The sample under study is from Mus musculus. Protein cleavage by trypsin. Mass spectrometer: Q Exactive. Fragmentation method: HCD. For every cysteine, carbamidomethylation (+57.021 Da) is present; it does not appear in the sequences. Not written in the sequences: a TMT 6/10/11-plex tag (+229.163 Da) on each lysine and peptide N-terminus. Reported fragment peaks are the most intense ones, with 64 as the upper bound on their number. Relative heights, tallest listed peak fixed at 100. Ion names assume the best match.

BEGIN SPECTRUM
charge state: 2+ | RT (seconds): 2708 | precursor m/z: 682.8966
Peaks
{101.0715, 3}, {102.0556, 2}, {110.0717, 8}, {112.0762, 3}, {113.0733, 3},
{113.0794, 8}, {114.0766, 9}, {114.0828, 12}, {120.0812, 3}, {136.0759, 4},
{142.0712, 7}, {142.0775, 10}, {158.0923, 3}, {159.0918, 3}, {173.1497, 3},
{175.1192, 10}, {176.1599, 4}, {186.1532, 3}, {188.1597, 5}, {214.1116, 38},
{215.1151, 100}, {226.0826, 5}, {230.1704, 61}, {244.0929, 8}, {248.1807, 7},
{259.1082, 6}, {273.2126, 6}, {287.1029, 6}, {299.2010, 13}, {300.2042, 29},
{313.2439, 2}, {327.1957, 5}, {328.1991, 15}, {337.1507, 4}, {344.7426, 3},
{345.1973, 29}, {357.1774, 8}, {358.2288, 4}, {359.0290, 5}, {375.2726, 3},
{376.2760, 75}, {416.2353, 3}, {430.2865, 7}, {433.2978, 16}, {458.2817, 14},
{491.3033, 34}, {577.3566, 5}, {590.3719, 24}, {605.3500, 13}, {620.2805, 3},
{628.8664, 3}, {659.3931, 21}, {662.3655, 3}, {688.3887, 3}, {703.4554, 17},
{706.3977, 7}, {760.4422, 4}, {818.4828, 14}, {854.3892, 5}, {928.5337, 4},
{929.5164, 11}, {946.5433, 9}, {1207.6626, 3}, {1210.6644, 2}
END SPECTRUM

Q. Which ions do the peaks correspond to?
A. 102.0556 [imm E]; 120.0812 [imm F]; 230.1704 [tag ion]; 345.1973 [b1]; 376.2760 [y1]; 430.2865 [a2]; 433.2978 [y2]; 458.2817 [b2]; 577.3566 [a3]; 605.3500 [b3]; 659.3931 [y4]; 688.3887 [b4-H2O]; 706.3977 [b4]; 760.4422 [y5]

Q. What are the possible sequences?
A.
* N[Deamidated]LFTPEGK, 99%

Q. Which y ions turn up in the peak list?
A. y1, y2, y4 and y5.

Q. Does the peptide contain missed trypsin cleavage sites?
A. No missed cleavages.